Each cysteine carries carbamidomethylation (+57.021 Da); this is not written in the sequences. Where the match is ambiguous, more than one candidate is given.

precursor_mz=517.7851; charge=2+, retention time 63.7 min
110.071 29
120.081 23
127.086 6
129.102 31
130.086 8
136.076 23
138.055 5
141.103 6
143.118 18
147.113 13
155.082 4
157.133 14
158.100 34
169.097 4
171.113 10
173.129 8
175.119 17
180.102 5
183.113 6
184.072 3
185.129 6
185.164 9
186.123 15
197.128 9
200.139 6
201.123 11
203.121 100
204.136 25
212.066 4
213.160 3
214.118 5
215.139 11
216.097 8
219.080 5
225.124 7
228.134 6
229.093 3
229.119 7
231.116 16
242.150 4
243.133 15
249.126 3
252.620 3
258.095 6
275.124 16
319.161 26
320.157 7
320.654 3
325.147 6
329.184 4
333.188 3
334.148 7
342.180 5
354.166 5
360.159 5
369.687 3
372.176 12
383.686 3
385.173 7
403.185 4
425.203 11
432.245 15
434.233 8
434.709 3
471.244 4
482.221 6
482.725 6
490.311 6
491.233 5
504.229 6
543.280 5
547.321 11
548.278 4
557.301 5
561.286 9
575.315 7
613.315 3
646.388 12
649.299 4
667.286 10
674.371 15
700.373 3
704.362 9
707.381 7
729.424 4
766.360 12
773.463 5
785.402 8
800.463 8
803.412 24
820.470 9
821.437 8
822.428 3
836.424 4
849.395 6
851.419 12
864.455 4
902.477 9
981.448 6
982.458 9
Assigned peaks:
- y_1 +R, 175.119
- y_3 +GT, 333.188
- y_4 +T, 434.233
- y_5 +L, 547.321
- y_6 +V, 646.388
- y_8 +AM(+15.99), 864.455
- b_2 +GI, 171.113
- b_3 +A, 242.150
- y_7-CH4SO, 729.424
- y_8-CH4SO, 800.463
- a_2, 143.118
Best candidate: GIAM(+15.99)VLTGTR
Chance of being right: 90%
Calculated monoisotopic mass: 1033.5590 Da | Matched intensity: 10% | Bonds covered: 7 of 9 | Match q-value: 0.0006 | Protein match: Bifunctional purine biosynthesis protein PurH (purH, Q1LRB3) | Residues: 511-520 | Protein's organism: Cupriavidus metallidurans | Order not shown by the fragments: G1-I2, G8-T9
Likely interfering peptide: MVELEIDGK (2+), giving y_1 147.113, y_2 204.136, b_2 231.116, y_3 319.161, b_3 360.159, y_4 432.245, y_5 561.286, y_6 674.371, y_7 803.412, y_8 902.477

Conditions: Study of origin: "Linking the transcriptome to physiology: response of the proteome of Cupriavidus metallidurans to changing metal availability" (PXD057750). Taxonomy: Cupriavidus metallidurans CH34. Conditions of this sample: medium: Tris-buffered mineral salt medium with sodium gluconate. Protease: trypsin. For these measurements the instrument was Orbitrap Exploris 480 and fragmentation was done by HCD.